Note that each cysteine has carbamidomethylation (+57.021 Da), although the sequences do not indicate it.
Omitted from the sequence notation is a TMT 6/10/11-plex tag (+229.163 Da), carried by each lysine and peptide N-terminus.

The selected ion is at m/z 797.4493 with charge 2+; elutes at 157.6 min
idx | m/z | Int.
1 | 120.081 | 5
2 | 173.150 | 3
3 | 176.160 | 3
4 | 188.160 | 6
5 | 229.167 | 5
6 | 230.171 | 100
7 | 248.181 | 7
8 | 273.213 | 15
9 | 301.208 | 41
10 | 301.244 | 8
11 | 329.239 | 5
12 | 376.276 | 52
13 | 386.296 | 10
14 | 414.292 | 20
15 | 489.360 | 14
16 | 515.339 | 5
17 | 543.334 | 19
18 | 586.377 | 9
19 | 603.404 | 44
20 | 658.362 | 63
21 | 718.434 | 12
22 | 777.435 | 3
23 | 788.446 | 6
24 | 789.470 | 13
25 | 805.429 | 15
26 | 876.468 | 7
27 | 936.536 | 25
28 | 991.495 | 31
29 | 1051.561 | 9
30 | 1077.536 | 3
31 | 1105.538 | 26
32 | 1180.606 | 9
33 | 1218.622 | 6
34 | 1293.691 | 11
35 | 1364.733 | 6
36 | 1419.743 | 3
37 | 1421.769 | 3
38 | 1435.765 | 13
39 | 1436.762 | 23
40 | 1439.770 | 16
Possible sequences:
#1 ALEDFADNIK (99%)
Chemical formula: C66[13C]8H118N14[15N]2O22 | Precursor mass error: +1.6 ppm | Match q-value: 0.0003
Marked peaks: {"120.08": "imm. F", "230.17": "tag ion", "273.21": "a1", "301.21": "b1", "376.28": "y1", "386.30": "a2", "414.29": "b2", "489.36": "y2", "515.34": "a3", "543.33": "b3", "586.38": "y3-NH3", "603.40": "y3", "658.36": "b4", "718.43": "y4", "777.44": "a5", "788.45": "precursor-H2O++", "789.47": "y5", "805.43": "b5", "876.47": "b6", "936.54": "y6", "991.50": "b7", "1051.56": "y7", "1077.54": "a8", "1105.54": "b8", "1180.61": "y8", "1218.62": "b9", "1293.69": "y9"}

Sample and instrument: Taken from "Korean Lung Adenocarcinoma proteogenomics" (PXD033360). This one is from Homo sapiens. Enzyme: trypsin. Fragmentation: HCD; instrument: Q Exactive.